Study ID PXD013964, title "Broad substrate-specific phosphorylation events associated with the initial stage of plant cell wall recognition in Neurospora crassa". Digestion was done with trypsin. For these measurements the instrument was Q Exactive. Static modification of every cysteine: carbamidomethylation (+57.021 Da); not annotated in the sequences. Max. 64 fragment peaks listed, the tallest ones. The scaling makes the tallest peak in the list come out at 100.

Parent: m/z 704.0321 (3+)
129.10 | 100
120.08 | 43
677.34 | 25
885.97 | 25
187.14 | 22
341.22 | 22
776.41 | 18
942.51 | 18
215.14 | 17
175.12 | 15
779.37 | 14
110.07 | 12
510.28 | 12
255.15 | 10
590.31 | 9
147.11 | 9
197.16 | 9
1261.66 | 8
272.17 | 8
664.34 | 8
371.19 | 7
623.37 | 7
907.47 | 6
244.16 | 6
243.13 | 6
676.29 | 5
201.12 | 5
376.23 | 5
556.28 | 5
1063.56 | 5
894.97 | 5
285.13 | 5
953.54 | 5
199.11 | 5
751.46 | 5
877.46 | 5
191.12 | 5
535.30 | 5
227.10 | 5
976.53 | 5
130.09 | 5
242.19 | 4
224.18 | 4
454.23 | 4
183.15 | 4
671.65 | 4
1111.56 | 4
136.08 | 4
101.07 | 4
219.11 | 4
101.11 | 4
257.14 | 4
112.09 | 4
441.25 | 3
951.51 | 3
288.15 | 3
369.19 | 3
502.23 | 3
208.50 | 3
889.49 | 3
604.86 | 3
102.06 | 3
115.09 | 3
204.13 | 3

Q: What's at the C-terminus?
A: Residue: arginine (R).

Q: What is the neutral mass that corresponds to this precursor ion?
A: Applying (m/z − 1.00728) × 3 yields 2109.074 Da.

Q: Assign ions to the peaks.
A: 175.12 = y1 +R, 272.17 = y2 +P, 590.31 = y5 +GFN, 677.34 = y6 +S, 776.41 = y7 +V, 889.49 = y8 +I, 976.53 = y9 +S, 1063.56 = y10 +S, 1261.66 = y12 +PT, 242.19 = b2 +KL, 255.15 = y2-NH3, 369.19 = y3-NH3, 885.97 = y18-H3PO4^2, 942.51 = y19-H3PO4^2, 224.18 = b2-H2O, 751.46 = b8-H3PO4, 376.23 = b8-H3PO4^2, 101.11 = a1, 112.09 = immonium R-NH3, 120.08 = immonium F

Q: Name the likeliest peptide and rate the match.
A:
1. KLGGGRIS[+79.9663]PTSSIVSGFNPR (confident, 99%)

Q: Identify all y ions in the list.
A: y1, y2, y5, y6, y7, y8, y9, y10 and y12.